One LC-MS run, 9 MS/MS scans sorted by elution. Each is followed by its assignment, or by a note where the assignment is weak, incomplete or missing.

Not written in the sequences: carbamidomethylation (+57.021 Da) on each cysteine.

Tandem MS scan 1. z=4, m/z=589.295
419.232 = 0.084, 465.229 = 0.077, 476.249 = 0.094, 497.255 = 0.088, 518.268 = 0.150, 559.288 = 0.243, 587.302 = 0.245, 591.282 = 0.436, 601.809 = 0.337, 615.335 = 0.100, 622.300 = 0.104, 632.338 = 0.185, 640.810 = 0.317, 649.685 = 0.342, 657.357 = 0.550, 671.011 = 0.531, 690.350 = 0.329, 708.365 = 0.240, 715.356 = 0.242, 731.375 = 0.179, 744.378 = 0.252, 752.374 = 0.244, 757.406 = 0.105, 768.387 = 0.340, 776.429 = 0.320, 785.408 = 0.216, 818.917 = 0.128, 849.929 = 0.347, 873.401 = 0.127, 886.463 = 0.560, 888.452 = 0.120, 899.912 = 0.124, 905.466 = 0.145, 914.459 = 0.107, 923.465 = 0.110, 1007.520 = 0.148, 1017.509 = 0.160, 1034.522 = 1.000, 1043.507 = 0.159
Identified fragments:
- YGVV internal, 419.232
- PSKY internal, 476.249
- b11++, 587.302
- y10++, 591.282
- PSKYGV internal, 632.338
- y11++, 640.810
- y18+++, 671.011
- y12++, 690.350
- y13-NH3++, 731.375
- y20+++, 752.374
- y14++, 768.387
- y7, 776.429
- y15++, 849.929
- y8-NH3, 888.452
- y8, 905.466
- y9, 1034.522
Ranked matches:
#1 VDEPSKYGVVVM[+15.9949]EESTGRVEK | 99%
Calculated mass: 2353.1471 Da | Explained intensity: 51% | Bonds covered: 10 of 20

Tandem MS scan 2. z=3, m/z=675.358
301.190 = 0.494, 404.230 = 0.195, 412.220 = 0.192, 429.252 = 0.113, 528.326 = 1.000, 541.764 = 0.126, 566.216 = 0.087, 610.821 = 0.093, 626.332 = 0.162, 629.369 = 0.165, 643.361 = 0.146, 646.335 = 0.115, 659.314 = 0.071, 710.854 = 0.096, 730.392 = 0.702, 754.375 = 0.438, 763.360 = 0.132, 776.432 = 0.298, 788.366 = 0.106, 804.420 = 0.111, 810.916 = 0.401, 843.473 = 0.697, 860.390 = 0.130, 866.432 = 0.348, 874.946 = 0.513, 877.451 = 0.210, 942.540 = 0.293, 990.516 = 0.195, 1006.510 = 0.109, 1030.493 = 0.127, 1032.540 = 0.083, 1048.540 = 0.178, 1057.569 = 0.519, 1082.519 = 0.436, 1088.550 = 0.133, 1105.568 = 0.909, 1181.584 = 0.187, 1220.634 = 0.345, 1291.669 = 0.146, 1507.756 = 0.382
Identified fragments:
- b3, 404.230
- y4, 528.326
- b9++, 541.764
- y10++, 610.821
- y5-NH3, 626.332
- y5, 643.361
- y11++, 646.335
- y12++, 710.854
- y6, 730.392
- y13++, 754.375
- a7, 776.432
- b7, 804.420
- y14++, 810.916
- y7, 843.473
- y15-NH3++, 866.432
- y15++, 874.946
- y8, 942.540
- y9, 1057.569
- b9, 1082.519
- b10, 1181.584
- y10, 1220.634
- y11, 1291.669
- y13, 1507.756
Ranked matches:
#1 FKQISEAYDVLSDPQKR | 99%
Calculated mass: 2023.0375 Da | Explained intensity: 69% | Bonds covered: 12 of 16

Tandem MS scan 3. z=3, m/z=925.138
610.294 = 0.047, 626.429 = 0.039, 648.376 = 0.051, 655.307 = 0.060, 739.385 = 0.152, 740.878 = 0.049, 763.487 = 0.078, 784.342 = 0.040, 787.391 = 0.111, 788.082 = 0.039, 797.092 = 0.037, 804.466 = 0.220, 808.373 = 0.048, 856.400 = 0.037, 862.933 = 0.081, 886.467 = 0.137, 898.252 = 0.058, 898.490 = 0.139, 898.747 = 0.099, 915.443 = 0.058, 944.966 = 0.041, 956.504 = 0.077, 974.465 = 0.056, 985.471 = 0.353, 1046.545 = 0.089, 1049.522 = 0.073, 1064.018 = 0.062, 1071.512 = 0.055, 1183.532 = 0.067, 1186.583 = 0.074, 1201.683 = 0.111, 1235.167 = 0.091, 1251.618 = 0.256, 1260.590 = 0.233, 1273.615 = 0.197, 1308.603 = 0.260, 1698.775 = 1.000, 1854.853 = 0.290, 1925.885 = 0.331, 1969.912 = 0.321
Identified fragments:
- b6, 648.376
- PIEWE internal, 655.307
- y7, 787.391
- b8, 804.466
- b15++, 862.933
- y8, 886.467
- y16++, 985.471
- y9, 1049.522
- b19-H2O++, 1064.018
- y10, 1186.583
- b22++, 1251.618
- y22++, 1273.615
- y15-H2O, 1854.853
- y16, 1969.912
Ranked matches:
#1 KVFTTAGVPIEWEEHYVGTEIDPR | 90%
Calculated mass: 2772.3759 Da | Explained intensity: 41% | Bonds covered: 8 of 23

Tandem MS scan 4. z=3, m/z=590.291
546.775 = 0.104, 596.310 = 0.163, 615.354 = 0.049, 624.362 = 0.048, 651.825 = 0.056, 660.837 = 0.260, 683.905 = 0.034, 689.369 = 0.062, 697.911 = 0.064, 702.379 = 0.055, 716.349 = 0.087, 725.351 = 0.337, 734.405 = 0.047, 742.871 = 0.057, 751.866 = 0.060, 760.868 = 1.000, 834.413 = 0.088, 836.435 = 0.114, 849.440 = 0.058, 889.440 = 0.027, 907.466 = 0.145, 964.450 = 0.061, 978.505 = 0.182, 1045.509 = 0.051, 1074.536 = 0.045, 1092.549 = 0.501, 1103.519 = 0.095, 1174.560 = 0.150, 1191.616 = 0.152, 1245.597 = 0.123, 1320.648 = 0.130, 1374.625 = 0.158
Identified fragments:
- y10++, 546.775
- y11++, 596.310
- y12-H2O++, 651.825
- y12++, 660.837
- y6, 689.369
- y13-H2O++, 716.349
- y13++, 725.351
- y14-H2O++, 751.866
- y14++, 760.868
- y15++, 834.413
- y7, 836.435
- y8-H2O, 889.440
- y8, 907.466
- y9, 978.505
- y10-H2O, 1074.536
- y10, 1092.549
- y11, 1191.616
- y12, 1320.648
Ranked matches:
#1 TFAEEVNAAFRDAAEK | 99%
Calculated mass: 1767.8428 Da | Explained intensity: 77% | Bonds covered: 10 of 15

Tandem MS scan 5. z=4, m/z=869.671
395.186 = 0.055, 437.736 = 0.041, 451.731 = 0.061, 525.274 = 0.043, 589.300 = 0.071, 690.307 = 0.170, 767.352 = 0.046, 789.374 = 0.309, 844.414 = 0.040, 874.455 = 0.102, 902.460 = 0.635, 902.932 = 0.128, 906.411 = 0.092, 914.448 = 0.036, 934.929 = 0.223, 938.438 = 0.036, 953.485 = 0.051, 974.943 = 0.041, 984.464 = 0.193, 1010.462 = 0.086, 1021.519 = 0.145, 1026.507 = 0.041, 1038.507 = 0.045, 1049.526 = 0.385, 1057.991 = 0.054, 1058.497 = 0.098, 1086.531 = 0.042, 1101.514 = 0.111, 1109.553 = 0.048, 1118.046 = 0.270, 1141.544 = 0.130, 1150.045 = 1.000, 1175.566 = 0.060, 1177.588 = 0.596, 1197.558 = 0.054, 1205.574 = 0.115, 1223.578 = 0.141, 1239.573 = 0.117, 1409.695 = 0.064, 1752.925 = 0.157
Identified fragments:
- b6++, 395.186
- b7++, 451.731
- b8++, 525.274
- b9++, 589.300
- b5, 690.307
- b6, 789.374
- b7, 902.460
- y17-CH4SO++, 902.932
- y16++, 906.411
- y17++, 934.929
- y18++, 984.464
- b8, 1049.526
- y19++, 1057.991
- y19++ isotope, 1058.497
- y9, 1086.531
- y20++, 1101.514
- b20-H2O++, 1118.046
- y21-NH3++, 1141.544
- y21++, 1150.045
- b9, 1177.588
- y10-H2O, 1205.574
- y10, 1223.578
Ranked matches:
#1 FRCPEVLFQPSFVGM[+15.9949]EAAGIHETTYNSIMK | 80%
#2 FRCPEVLFQPSFVGMEAAGIHETTYNSIM[+15.9949]K | 10%
Localization is not certain.

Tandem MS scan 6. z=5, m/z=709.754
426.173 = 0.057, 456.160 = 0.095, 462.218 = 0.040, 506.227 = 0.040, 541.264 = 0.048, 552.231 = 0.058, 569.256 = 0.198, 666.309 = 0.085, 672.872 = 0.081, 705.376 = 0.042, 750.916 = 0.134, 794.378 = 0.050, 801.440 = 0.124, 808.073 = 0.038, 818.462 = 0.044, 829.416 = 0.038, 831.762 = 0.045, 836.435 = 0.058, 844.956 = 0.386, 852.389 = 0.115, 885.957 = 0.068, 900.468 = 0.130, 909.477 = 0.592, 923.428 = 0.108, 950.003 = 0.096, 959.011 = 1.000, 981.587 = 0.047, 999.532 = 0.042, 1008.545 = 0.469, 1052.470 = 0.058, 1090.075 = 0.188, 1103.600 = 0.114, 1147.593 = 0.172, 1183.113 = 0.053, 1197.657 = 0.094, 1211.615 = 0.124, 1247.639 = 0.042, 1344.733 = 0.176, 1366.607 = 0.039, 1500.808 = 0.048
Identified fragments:
- a5, 541.264
- b5-NH3, 552.231
- b5, 569.256
- b6, 666.309
- y12++, 672.872
- y14++, 750.916
- y15++, 801.440
- y23+++, 808.073
- y24+++, 831.762
- y16-NH3++, 836.435
- y16++, 844.956
- b7, 852.389
- y17-H2O++, 900.468
- y17++, 909.477
- b8, 923.428
- y18-H2O++, 950.003
- y18++, 959.011
- y9, 981.587
- y19-H2O++, 999.532
- y19++, 1008.545
- b9, 1052.470
- y20++, 1090.075
- y21++, 1147.593
- y22++, 1183.113
- y11, 1197.657
- y23++, 1211.615
- y12, 1344.733
- b13, 1366.607
- y14, 1500.808
Ranked matches:
#1 NPEDIPWAEAGADYVVESTGVFTDKDKAAAHLK | 99%
Calculated mass: 3543.7158 Da | Explained intensity: 88% | Bonds covered: 18 of 32

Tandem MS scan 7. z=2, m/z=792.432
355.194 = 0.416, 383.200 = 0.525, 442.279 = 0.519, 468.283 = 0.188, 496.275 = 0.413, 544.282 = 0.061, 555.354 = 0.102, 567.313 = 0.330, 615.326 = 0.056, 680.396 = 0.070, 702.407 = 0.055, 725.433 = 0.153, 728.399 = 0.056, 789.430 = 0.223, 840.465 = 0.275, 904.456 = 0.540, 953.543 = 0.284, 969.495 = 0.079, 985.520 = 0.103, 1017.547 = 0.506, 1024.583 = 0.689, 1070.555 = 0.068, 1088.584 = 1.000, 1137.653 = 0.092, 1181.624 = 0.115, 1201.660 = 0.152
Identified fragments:
- y4, 442.279
- a5, 468.283
- b5, 496.275
- y5, 555.354
- b6, 567.313
- b7, 680.396
- y6, 702.407
- y7-CH4SO, 725.433
- y14-NH3++, 728.399
- y7, 789.430
- y8, 904.456
- y9-CH4SO, 953.543
- y9, 1017.547
- y10-CH4SO, 1024.583
- y10-H2O, 1070.555
- y10, 1088.584
- y11, 1201.660
Ranked matches:
#1 [-17.0265]-QTGLIAIDSM[+15.9949]IPIGR | 99%
Calculated mass: 1582.8389 Da | Explained intensity: 76% | Bonds covered: 8 of 14

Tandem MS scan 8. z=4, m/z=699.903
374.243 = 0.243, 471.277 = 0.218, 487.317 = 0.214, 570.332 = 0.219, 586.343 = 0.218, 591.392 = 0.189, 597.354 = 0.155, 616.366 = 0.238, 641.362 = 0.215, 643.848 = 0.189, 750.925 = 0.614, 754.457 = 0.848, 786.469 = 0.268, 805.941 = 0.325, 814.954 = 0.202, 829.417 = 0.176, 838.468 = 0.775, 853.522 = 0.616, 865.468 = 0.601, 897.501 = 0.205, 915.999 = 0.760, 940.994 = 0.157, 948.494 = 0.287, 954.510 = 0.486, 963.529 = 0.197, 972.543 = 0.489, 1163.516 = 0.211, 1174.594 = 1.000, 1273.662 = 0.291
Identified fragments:
- y3, 374.243
- y4, 487.317
- PPLYV internal, 570.332
- y10++, 586.343
- b6, 591.392
- y5, 616.366
- y11++, 643.848
- y13++, 750.925
- b7, 754.457
- y7, 786.469
- y14-H2O++, 805.941
- y14++, 814.954
- y22+++, 838.468
- b8, 853.522
- y15++, 865.468
- y8-NH3, 897.501
- y16++, 915.999
- y17-H2O++, 963.529
- y17++, 972.543
Ranked matches:
#1 LVAPPLYVLTTQTLDKEQGIEILNK | 99%
Calculated mass: 2795.5684 Da | Explained intensity: 70% | Bonds covered: 14 of 24

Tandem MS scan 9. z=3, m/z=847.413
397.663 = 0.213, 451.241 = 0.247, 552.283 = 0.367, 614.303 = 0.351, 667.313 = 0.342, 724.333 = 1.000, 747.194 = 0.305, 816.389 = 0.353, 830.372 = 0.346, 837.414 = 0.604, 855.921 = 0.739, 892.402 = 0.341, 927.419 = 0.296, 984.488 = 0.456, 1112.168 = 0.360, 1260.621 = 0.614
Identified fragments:
- y4, 552.283
- b6, 667.313
- y6, 724.333
- b7, 830.372
- y7, 837.414
- y15++, 855.921
- b8, 927.419
- y8, 984.488
- y10, 1260.621
Ranked matches:
#1 LFEYGGYPPAANYLFLGDYVDR | 65%
#2 LFEYGGFPPSANYLFLGDYVDR | 20%
More than one sequence is compatible with the scan.

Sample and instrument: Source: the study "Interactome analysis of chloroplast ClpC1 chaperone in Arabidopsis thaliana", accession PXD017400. The sample was sourced from Arabidopsis thaliana. Sample conditions: material: rosette leaf, StrepTactin affinity eluate. The enzyme used for digestion was trypsin. Analysis was carried out on Q Exactive.